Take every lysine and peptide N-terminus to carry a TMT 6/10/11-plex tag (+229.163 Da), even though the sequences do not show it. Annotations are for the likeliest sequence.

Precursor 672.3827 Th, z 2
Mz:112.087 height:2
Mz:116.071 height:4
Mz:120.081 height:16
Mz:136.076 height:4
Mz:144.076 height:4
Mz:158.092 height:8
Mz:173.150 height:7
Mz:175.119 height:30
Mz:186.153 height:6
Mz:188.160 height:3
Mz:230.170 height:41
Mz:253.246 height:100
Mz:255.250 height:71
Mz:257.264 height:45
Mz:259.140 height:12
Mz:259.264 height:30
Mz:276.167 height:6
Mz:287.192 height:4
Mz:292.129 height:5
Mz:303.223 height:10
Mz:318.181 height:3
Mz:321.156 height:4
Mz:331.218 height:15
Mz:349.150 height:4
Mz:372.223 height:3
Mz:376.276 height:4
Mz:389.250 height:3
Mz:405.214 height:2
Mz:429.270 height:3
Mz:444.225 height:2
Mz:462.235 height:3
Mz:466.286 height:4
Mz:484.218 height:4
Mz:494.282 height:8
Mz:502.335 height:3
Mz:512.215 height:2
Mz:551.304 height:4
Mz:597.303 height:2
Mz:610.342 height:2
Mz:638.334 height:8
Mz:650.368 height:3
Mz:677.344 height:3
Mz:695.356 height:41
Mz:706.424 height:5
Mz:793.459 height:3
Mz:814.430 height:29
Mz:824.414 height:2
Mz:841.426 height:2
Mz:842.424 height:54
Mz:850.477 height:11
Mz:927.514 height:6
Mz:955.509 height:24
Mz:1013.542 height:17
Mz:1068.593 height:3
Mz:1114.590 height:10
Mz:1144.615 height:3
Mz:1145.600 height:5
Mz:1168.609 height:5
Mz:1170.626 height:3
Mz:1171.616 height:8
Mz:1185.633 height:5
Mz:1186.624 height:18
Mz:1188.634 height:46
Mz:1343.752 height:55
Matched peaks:
| m/z | ion |
|---|---|
| 112.09 | R-NH3 immonium |
| 120.08 | F immonium |
| 136.08 | Y immonium |
| 158.09 | y1-NH3 |
| 175.12 | y1 |
| 230.17 | cleaved tag |
| 259.14 | y2-NH3 |
| 276.17 | y2 |
| 292.13 | internal SGF |
| 303.22 | a1 |
| 318.18 | internal GFL |
| 331.22 | b1 |
| 349.15 | internal GSGF |
| 372.22 | y3-NH3 |
| 389.25 | y3 |
| 405.21 | internal SGFL |
| 466.29 | a2 |
| 494.28 | b2 |
| 502.34 | y4 |
| 551.30 | b3 |
| 610.34 | a4 |
| 638.33 | b4 |
| 677.34 | b5-H2O |
| 695.36 | b5 |
| 706.42 | y6 |
| 793.46 | y7 |
| 814.43 | a6 |
| 824.41 | b6-H2O |
| 842.42 | b6 |
| 850.48 | y8 |
| 927.51 | a7 |
| 955.51 | b7 |
| 1013.54 | y9 |
| 1068.59 | b8 |
| 1343.75 | precursor |
Ranking:
1. TYGSGFLITR (high)
Modifications: only the fixed ones; Elemental formula: C59[13C]4H99N14[15N]O17; Calculated mass: 1342.7448 Da; Source protein: Aminopeptidase (KIW84_051242, A0A9D4WJM1); Position in protein: 848-857; Protein's organism: Pisum sativum

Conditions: The sample under study is from Lathyrus oleraceus subsp. oleraceus. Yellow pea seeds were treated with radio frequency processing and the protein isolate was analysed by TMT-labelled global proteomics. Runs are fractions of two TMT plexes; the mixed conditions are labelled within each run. Sample details: material: seed protein isolate. Protein cleavage by trypsin. Measurements were performed with Q Exactive as the instrument.